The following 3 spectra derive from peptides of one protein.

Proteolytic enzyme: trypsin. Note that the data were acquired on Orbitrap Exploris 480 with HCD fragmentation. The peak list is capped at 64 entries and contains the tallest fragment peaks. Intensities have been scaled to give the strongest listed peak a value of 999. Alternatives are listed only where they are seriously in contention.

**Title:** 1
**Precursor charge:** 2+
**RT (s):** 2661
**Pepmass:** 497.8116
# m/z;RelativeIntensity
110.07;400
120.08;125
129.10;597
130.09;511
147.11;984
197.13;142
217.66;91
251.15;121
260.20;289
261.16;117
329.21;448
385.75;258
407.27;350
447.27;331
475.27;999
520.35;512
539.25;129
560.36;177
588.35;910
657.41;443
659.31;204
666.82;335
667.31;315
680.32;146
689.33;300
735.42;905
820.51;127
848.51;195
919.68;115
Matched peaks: 147.11: y1 +K | 260.20: y2 +L | 407.27: y3 +F | 520.35: y4 +L | 657.41: y5 +H | 329.21: y5^2 | 385.75: y6^2 +L | 475.27: b4 | 588.35: b5 +L | 735.42: b6 +F | 848.51: b7 +L | 129.10: y1-18 | 130.09: y1-17 | 197.13: a2 | 447.27: a4 | 560.36: a5 | 820.51: a7 | 251.15: LH internal | 261.16: LF internal | 110.07: H immonium | 120.08: F immonium
Match: [Gln->pyro-Glu]-QLLHLFLK
Chance of being right: 99%
Other contenders: none

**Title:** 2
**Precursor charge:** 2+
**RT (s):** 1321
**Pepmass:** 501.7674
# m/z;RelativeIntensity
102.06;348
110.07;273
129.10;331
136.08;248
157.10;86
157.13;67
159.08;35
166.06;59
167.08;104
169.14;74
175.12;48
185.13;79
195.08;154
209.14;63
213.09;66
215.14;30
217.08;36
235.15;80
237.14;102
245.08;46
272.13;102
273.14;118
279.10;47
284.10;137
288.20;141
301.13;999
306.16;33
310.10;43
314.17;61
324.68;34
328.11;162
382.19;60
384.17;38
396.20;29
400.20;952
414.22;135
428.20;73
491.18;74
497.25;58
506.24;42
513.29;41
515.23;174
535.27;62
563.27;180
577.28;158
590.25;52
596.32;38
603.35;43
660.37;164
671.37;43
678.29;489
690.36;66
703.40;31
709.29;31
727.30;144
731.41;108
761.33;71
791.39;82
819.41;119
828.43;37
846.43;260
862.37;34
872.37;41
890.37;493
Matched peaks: 175.12: y1 +R | 288.20: y2 +I | 603.35: y5 +SLD | 660.37: y6 +G | 731.41: y7 +A | 846.43: y8 +D | 157.10: b2 +GV | 272.13: b3 +D | 828.43: y8-18 | 129.10: a2
Match: GVDAGSLDIR
Chance of being right: 99%
Other contenders: none

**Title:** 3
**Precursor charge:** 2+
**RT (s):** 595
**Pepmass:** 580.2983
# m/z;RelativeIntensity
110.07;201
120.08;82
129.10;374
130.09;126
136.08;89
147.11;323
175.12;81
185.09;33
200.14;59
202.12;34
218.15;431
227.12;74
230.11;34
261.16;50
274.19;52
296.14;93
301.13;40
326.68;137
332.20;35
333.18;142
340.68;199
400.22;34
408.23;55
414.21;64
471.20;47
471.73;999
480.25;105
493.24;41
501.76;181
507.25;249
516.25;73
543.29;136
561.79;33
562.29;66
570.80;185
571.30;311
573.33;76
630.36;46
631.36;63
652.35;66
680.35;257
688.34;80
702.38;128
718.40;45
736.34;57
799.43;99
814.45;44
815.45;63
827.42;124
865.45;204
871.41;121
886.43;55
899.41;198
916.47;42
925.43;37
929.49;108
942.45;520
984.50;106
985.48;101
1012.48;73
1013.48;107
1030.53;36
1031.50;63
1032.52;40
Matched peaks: 147.11: y1 +K | 218.15: y2 +A | 333.18: y3 +D | 480.25: y4 +F | 688.34: y6 +AH | 543.29: b5 | 680.35: b6 +H | 340.68: b6^2 | 827.42: b7 +F | 414.21: b7^2 | 942.45: b8 +D | 471.73: b8^2 | 1013.48: b9 +A | 507.25: b9^2 | 129.10: y1-18 | 130.09: y1-17 | 200.14: y2-18 | 227.12: b2-17 | 925.43: b8-17 | 799.43: a7 | 985.48: a9 | 571.30: precursor-18^2 | 471.20: DAHF internal | 110.07: H immonium | 120.08: F immonium
Match: SRLDAHFDAK
Chance of being right: 99%
Other contenders: none

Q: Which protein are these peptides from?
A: Alpha-amylase/alpha-mannosidase (C3Y92_19115, A0A4P6HQ37, Solidesulfovibrio carbinolicus).

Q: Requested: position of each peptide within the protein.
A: GVDAGSLDIR (191-200), SRLDAHFDAK (351-360), QLLHLFLK (666-673).

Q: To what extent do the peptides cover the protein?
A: 28 of 751 residues (4%).